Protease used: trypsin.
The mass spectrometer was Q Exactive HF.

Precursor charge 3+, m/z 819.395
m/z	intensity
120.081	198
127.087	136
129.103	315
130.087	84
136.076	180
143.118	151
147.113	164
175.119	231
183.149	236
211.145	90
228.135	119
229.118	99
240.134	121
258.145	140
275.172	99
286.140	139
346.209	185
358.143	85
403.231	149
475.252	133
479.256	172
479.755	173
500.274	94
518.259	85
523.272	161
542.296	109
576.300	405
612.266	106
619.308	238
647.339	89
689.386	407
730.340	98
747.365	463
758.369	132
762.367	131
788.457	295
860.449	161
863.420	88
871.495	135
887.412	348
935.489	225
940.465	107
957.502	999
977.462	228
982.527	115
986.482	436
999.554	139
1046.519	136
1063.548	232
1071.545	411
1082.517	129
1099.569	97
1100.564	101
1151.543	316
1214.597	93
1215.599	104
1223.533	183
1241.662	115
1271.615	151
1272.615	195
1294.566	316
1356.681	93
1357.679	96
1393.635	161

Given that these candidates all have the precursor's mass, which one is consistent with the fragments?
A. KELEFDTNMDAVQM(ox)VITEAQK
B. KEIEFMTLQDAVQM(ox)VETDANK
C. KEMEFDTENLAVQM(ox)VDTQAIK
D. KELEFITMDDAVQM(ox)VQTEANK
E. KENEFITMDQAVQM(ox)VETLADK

A, namely KELEFDTNMDAVQM(ox)VITEAQK. Number of matched b and y ions: 19 for A, 4 for B, 2 for C, 4 for D and 2 for E.

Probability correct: 99%
Ions assigned: [(147.113, "y1"), (275.172, "y2"), (346.209, "y3"), (475.252, "y4"), (576.300, "y5"), (689.386, "y6"), (788.457, "y7"), (935.489, "y8"), (1063.548, "y9"), (258.145, "b2"), (500.274, "b4"), (647.339, "b5"), (762.367, "b6"), (863.420, "b7"), (977.462, "b8"), (1223.533, "b10"), (612.266, "b10^2+"), (1294.566, "b11"), (1393.635, "b12"), (129.103, "y1-H2O"), (130.087, "y1-NH3"), (871.495, "y8-CH4SO"), (999.554, "y9-CH4SO"), (1046.519, "y9-NH3"), (523.272, "y9-H2O^2+"), (240.134, "b2-H2O"), (1082.517, "b19-H2O^2+"), (286.140, "internal-DAV"), (120.081, "Imm-F")]